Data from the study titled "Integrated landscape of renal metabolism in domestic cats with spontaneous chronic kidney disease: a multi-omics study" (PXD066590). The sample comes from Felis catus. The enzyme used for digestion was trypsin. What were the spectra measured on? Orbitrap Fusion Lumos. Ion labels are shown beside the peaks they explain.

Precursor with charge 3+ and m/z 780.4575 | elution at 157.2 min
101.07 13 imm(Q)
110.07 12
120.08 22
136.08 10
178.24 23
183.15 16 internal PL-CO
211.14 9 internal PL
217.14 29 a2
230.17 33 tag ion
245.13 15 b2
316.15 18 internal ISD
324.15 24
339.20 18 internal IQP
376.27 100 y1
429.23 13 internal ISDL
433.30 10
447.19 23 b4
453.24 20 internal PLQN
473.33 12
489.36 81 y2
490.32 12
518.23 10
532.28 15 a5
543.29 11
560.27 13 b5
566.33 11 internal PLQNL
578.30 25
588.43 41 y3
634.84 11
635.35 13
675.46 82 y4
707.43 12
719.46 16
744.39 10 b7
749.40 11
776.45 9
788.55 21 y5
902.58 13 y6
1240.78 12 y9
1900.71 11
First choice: MISDLIAGGIQPLQNLSVLK[+229.1629]
Probability correct: 99%
Other candidates: nothing close
Mass error: +0.4 ppm
Share of listed intensity explained: 71%
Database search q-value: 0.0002
Precursor neutral mass: 2338.351 Da